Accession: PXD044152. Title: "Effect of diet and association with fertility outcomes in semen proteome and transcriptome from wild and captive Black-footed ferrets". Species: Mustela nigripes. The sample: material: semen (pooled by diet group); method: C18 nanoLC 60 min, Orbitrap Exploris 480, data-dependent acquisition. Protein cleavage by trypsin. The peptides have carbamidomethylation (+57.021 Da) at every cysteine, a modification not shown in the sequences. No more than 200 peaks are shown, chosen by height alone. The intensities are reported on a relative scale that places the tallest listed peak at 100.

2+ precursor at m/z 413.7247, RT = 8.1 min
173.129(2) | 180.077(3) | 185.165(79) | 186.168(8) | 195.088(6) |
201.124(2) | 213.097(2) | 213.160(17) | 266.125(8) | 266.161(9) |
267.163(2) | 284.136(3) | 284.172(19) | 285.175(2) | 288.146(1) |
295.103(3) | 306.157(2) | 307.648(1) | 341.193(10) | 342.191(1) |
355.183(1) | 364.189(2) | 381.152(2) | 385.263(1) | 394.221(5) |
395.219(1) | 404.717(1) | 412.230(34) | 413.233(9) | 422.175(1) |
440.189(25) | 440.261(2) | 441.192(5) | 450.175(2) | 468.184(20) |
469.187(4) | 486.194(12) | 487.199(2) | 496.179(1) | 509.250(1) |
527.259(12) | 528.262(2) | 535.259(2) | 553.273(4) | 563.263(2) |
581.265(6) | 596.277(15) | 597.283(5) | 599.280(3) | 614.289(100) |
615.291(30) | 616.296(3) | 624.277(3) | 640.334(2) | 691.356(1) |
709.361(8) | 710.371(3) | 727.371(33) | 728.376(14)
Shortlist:
#1 VLSDAGHK, 99%
Mods: none; Chemical formula: C35H59N11O12; Monoisotopic mass: 825.4345 Da; Mass error: +0.5 ppm; Matched intensity: 71%; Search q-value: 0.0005
Annotated peaks:
| m/z | ion |
|---|---|
| 173.129 | internal-LS-CO |
| 185.165 | a2 |
| 186.168 | a2 isotope |
| 195.088 | internal-GH |
| 201.124 | internal-LS |
| 213.160 | b2 |
| 266.125 | internal-AGH |
| 266.161 | y2-H2O |
| 267.163 | y2-H2O isotope |
| 284.172 | y2 |
| 285.175 | y2 isotope |
| 307.648 | y6^2 |
| 341.193 | y3 |
| 355.183 | y7-H2O^2 |
| 364.189 | y7^2 |
| 381.152 | internal-DAGH |
| 394.221 | y4-H2O |
| 404.717 | precursor-H2O^2 |
| 509.250 | y5-H2O |
| 527.259 | y5 |
| 528.262 | y5 isotope |
| 596.277 | y6-H2O |
| 597.283 | y6-H2O isotope |
| 614.289 | y6 |
| 615.291 | y6 isotope |
| 616.296 | y6 2nd isotope |
| 709.361 | y7-H2O |
| 727.371 | y7 |
| 728.376 | y7 isotope |